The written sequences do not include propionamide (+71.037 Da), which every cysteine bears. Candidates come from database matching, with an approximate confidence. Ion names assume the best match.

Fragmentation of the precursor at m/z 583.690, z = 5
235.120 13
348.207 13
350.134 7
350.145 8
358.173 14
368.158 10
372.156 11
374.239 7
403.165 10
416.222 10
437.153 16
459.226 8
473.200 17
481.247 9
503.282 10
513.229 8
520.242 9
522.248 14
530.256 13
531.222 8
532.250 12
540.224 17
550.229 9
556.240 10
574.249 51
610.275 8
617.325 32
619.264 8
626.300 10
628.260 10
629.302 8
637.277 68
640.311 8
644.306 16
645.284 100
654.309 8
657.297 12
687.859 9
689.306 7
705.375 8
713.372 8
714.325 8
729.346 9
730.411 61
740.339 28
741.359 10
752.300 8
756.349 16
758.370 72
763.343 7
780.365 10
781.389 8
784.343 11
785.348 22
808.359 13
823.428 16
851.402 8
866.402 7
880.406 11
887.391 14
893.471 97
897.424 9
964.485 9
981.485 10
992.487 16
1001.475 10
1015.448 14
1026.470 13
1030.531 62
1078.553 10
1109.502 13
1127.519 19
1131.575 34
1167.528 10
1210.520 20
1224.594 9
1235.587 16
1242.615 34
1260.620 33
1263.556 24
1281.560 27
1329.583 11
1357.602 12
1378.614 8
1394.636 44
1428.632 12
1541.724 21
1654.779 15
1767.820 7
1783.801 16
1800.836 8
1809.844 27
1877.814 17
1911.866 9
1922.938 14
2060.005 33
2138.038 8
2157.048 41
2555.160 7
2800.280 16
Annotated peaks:
m/z 350.145: int(DPH)
m/z 358.173: int(DKN)
m/z 368.158: int(ETH)
m/z 374.239: y3
m/z 403.165: int(LCD)
m/z 473.200: int(DKND)
m/z 503.282: y4
m/z 520.242: int(YLNE)
m/z 522.248: int(PHLC)
m/z 531.222: int(ETHY)
m/z 540.224: int(HLCD)
m/z 550.229: int(LCDF)
m/z 617.325: y5
m/z 637.277: int(PHLCD)
m/z 640.311: b11^2
m/z 689.306: b12-17^2
m/z 713.372: y6-17
m/z 730.411: y6
m/z 758.370: b7
m/z 784.343: int(PHLCDF)
m/z 893.471: y7
m/z 964.485: a9
m/z 992.487: b9
m/z 1030.531: y8
m/z 1127.519: y18-18^2
m/z 1131.575: y9
m/z 1242.615: y10-18
m/z 1260.620: y10
m/z 1394.636: b12
m/z 1541.724: b13
m/z 1654.779: b14
m/z 1783.801: b15
m/z 1809.844: y14
m/z 1922.938: y15
m/z 2060.005: y16
m/z 2157.048: y17
Likeliest peptide: LATDKNDPHLCDFIETHYLNEQVK [firm]
PTMs: only the fixed ones | Molecular formula: C128H196N34O42S | Bond coverage: 15 of 23 | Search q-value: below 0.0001 | Protein match: Ferritin heavy chain (FTH1, P02794) | Position in protein: 121-144 | Order taken from the database: L1-D7, Q22-K24

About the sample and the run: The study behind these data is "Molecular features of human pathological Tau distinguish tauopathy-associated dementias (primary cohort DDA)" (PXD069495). The sample originates from Homo sapiens. Sample details: material: cerebral cortex; clinical group: Alzheimer disease; extract: sarkosyl-insoluble fraction. Enzyme: trypsin. The data come from timsTOF Pro.